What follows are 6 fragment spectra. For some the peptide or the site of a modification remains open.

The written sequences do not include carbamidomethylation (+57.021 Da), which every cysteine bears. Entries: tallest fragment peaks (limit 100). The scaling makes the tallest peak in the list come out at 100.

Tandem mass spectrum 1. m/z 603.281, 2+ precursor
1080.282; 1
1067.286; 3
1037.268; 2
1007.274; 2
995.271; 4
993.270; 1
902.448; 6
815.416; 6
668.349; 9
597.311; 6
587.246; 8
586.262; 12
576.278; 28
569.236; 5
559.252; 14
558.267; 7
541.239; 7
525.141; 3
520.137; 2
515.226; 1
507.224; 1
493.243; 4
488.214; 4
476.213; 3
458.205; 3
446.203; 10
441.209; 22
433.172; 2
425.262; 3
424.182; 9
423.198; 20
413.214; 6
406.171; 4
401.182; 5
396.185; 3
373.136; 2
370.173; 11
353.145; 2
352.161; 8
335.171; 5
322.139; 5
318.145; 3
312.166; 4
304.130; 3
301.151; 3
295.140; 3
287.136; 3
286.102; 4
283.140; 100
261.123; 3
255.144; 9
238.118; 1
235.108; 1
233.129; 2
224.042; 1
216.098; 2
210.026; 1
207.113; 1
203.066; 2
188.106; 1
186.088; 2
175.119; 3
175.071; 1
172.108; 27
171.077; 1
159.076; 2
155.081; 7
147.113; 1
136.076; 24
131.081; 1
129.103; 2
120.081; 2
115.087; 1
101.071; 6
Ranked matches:
1) DSTSFAGDLHR | 90%
Cleavages seen: 7 of 10
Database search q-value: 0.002
Interpreted peaks: imm(F) 120.081, a_2 175.071, y_1 175.119, b_2 203.066, b_3-H2O 286.102, b_4-H2O 373.136, y_3 425.262, y_9-H2O^2+ 493.243, b_10-H2O^2+ 507.224, y_5 597.311, y_6 668.349, y_7 815.416, y_8 902.448

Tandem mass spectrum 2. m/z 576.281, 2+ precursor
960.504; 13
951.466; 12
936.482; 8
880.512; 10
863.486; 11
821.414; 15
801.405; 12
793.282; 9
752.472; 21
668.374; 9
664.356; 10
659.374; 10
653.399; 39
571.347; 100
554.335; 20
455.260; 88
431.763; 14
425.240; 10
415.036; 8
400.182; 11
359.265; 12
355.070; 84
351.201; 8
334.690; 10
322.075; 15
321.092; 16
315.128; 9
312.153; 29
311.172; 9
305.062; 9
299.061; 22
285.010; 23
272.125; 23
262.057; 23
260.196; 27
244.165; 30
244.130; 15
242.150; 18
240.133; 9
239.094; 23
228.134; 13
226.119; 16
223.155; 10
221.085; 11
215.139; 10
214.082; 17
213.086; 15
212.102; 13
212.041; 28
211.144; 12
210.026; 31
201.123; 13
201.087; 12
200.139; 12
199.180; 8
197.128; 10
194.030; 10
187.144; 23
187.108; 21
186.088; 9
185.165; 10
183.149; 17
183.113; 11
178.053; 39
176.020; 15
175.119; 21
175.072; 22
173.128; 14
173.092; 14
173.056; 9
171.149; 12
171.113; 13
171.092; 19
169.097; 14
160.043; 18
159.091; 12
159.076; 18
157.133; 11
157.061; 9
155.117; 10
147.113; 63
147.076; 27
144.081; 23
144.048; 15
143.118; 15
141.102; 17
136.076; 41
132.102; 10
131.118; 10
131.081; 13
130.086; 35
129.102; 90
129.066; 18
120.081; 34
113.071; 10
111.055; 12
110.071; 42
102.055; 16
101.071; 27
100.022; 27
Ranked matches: unidentified

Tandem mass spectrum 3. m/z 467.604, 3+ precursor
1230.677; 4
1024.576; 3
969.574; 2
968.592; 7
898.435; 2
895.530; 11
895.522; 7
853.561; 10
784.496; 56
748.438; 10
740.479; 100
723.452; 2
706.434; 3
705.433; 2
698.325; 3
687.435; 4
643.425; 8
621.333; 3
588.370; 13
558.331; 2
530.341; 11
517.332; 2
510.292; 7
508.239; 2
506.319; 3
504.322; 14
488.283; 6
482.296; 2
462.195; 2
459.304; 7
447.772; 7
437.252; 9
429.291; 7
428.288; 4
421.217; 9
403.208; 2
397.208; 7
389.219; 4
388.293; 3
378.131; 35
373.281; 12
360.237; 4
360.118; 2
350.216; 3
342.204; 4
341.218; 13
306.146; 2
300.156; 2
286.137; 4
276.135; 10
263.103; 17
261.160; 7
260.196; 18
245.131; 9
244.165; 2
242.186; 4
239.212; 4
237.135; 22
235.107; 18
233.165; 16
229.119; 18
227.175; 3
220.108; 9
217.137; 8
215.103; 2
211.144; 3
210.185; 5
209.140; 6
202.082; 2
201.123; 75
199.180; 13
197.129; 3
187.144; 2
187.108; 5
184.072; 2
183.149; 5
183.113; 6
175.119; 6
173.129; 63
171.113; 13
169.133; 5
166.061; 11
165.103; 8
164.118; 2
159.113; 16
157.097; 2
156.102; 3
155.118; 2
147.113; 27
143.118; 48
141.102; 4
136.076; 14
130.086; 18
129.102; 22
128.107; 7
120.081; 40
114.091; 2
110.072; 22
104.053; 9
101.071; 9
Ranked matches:
1) AVDFDLPLAVGKR | 98%
Cleavages seen: 10 of 12
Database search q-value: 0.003
Interpreted peaks: imm(F) 120.081, a_2 143.118, b_2 171.113, y_1 175.119, b_3 286.137, internal-LAVG 341.218, y_3 360.237, internal-DFD 378.131, y_4 459.304, y_5 530.341, y_10^2+ 558.331, y_6 643.425, y_7-NH3 723.452, y_7 740.479, y_8 853.561, y_9 968.592, y_11 1230.677

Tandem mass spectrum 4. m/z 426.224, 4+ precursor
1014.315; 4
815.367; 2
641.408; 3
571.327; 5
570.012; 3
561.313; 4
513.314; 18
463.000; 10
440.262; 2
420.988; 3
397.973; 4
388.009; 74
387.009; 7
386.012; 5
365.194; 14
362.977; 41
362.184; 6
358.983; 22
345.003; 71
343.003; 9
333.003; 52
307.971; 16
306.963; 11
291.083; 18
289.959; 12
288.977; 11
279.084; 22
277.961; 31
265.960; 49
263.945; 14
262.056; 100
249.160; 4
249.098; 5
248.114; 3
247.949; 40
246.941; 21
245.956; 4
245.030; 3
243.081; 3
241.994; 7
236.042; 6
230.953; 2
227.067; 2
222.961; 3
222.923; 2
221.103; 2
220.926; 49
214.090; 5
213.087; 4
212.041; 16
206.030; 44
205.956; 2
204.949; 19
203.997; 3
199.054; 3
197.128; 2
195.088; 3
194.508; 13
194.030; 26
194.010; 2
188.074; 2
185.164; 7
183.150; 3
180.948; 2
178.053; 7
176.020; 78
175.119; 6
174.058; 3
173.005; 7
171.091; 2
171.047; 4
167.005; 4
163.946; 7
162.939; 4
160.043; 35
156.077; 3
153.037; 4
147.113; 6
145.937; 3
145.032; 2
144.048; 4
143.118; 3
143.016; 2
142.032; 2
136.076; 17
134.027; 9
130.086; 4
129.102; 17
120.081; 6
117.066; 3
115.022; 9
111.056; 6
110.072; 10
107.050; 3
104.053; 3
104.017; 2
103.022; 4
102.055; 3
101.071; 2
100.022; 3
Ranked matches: unassigned

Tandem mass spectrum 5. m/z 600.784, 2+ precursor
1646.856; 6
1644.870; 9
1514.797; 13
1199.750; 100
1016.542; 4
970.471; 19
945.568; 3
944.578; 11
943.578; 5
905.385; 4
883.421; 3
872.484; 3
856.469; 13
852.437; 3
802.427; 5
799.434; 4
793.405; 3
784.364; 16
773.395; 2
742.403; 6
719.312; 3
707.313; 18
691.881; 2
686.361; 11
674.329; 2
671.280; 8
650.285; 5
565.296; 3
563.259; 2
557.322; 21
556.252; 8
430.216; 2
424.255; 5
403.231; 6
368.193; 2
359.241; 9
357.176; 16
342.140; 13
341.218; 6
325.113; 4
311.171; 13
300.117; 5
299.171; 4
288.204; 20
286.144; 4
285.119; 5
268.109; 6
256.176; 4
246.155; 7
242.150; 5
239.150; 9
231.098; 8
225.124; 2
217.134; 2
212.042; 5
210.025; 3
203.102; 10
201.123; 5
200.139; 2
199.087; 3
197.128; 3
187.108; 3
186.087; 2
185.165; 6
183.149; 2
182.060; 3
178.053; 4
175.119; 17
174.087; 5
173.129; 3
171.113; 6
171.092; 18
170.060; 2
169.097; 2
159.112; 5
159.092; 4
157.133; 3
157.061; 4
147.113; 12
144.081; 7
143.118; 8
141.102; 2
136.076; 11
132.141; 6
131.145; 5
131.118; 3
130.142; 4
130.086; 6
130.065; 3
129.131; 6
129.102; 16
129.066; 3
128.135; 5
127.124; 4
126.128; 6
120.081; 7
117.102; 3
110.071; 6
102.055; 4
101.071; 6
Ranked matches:
1) TESVLDYMSR | 85%
Cleavages seen: 6 of 9
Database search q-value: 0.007
Interpreted peaks: imm(E) 102.055, imm(Y) 136.076, y_1 175.119, a_2 203.102, b_2 231.098, b_3-H2O 300.117, y_4 556.252, y_5 671.280, y_6 784.364, y_7 883.421, y_8 970.471

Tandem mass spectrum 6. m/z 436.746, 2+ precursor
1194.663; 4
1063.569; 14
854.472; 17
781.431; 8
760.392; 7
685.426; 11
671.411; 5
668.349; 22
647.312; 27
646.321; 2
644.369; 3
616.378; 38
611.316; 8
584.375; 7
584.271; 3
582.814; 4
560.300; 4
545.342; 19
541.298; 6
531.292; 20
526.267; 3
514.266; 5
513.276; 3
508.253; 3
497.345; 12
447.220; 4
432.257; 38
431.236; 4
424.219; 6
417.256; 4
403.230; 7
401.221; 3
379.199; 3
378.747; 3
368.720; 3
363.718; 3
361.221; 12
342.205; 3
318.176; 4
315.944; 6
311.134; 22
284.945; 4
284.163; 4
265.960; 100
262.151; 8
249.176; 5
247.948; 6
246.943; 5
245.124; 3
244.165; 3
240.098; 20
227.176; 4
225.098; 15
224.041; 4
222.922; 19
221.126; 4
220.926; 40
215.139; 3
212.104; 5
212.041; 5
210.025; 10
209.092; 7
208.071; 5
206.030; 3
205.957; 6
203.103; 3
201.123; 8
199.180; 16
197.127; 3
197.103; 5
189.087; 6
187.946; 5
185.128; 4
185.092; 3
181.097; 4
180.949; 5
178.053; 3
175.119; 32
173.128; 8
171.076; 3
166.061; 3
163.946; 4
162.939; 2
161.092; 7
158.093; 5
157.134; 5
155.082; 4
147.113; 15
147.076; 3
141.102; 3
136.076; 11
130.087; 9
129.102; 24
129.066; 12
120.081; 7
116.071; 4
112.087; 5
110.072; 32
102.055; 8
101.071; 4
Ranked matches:
1) QALLEGGGK | 55%
Interpreted peaks: a_1 101.071, imm(E) 102.055, y_1-H2O 129.102, y_1-NH3 130.087, y_1 147.113, y_4 318.176, y_8-H2O^2+ 363.718, y_5 447.220, y_6 560.300

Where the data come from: Protein cleavage by trypsin. Processing: isotope clusters collapsed and converted to charge 1; other peaks left as measured.